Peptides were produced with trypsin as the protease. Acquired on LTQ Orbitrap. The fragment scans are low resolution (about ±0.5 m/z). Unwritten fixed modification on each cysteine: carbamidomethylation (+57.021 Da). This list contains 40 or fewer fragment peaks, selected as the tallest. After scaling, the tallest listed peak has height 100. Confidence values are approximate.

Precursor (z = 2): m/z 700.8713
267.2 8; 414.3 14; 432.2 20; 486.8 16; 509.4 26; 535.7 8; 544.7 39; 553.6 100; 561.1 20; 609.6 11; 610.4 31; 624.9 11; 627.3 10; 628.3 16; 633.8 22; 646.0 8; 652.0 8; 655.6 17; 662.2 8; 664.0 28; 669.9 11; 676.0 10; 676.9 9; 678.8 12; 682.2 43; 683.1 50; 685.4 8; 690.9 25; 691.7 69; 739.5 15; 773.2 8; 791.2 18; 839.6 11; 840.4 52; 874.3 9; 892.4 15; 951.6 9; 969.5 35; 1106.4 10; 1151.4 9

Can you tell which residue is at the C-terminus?
It is lysine (K).

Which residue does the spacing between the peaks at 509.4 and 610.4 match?
Observed difference: 101.0. Matching residue: threonine (T). Residue mass: 101.0.

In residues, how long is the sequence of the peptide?
Residue count: 11.

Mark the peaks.
y4 509.4
y5 610.4
y6 739.5
y7 840.4
y8 969.5
y9 2+ 553.6
y10 2+ 627.3
b3 432.2
b4 561.1
b5 662.2
b6 791.2
b7 892.4
b9 1151.4
b10 2+ 624.9
y8-H2O 951.6
b3-H2O 414.3
b7-H2O 874.3
a2 267.2
prec-H2O 2+ 691.7

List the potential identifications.
FFHETETPR[+6.0201]PK[+6.0201] (99%)

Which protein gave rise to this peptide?
NADH dehydrogenase [ubiquinone] 1 alpha subcomplex subunit 6 (Ndufa6, Q9CQZ5), residues 109 to 119.

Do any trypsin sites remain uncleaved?
No, none.

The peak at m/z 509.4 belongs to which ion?
That's y4 at m/z 509.4, in other words the last 4 residues (PRPK), charge 1+.